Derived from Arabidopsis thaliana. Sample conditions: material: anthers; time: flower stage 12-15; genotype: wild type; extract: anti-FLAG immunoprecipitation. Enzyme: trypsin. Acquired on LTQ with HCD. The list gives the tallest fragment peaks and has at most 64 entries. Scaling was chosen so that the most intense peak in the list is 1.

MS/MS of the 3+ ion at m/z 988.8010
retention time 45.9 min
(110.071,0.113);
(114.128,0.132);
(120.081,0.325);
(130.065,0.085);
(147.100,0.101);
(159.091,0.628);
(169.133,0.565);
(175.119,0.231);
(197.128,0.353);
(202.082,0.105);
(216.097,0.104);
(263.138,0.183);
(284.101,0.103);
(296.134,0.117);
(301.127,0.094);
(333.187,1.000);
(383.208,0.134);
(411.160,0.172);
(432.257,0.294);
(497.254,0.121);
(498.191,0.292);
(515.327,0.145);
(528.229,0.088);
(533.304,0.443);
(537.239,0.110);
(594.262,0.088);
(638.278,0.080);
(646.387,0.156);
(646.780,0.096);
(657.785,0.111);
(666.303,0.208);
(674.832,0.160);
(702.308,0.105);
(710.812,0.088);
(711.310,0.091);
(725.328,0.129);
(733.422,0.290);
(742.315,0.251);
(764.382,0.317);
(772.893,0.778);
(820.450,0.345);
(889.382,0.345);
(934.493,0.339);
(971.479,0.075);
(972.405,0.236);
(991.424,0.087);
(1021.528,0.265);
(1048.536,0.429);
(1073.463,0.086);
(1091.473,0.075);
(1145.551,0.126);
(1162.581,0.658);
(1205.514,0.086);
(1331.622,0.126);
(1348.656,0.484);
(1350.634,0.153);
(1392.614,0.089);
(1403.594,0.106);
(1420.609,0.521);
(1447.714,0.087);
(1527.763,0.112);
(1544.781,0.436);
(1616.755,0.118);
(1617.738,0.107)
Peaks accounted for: imm. H 110.071, imm. F 120.081, imm. W 159.091, internal-PV-CO 169.133, y1 175.119, internal-PV 197.128, internal-NS 202.082, internal-TN 216.097, b3 296.134, internal-WN 301.127, y3 333.187, internal-PVW 383.208, b4 411.160, y4 432.257, b5 498.191, y5 533.304, b10-H2O^2 537.239, b11-H2O^2 594.262, y6 646.387, b12^2 646.780, y12^2 674.832, b14^2 710.812, b14^2+i 711.310, y7 733.422, b7 742.315, y14-NH3^2 764.382, y14^2 772.893, y8 820.450, b8 889.382, y9 934.493, y10 1048.536, b10-H2O 1073.463, b10 1091.473, y11-NH3 1145.551, y11 1162.581, b11 1205.514, y12-NH3 1331.622, y12 1348.656, a14 1392.614, b14-NH3 1403.594, b14 1420.609, y13 1447.714, y14-NH3 1527.763, y14 1544.781
ID: SAHDSPFFTTNSGAPVWNNNSSLTVGTR
Confidence: near certain
Theoretical neutral mass: 2963.3798 Da
Precursor mass error: +0.5 ppm
Bond coverage: 21 of 27
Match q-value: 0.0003
Termini: one end was not made by the enzyme